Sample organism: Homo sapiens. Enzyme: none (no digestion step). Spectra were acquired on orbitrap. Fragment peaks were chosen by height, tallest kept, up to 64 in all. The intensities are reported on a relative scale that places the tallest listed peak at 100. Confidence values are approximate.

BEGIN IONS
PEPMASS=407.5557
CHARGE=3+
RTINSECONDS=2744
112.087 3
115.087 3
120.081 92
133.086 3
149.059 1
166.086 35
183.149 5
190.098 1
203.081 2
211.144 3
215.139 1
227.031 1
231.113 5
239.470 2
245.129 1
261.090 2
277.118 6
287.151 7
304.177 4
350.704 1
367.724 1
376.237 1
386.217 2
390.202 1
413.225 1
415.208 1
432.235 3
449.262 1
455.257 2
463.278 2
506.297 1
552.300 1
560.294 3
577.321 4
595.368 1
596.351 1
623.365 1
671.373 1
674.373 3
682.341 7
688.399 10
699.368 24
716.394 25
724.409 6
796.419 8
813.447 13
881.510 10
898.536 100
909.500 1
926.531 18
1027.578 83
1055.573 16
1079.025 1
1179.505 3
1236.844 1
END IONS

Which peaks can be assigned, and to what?
ion	m/z
a7	898.536
imm(F)	120.081
a8	1027.578
y1	166.086
b5	716.394
b5-NH3	699.368
b7	926.531
b8	1055.573
b6	813.447
a5	688.399
b6-NH3	796.419
b2-NH3	287.151
y2-H2O	277.118
int. PL-CO	183.149
b2	304.177
b4	560.294
imm(R-NH3)	112.087
b3	432.235
int. PL	211.144
b7-NH3 2+	455.257
b7-NH3	909.500
b3-NH3	415.208
y3-H2O	390.202
int. RQQ	413.225

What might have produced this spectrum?
  FRQQRPLEF	high

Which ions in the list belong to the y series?
y1.

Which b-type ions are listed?
b2, b3, b4, b5, b6, b7 and b8.

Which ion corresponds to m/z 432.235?
You are looking at b3 at m/z 432.235, which corresponds to the first 3 residues (FRQ), charge 1+.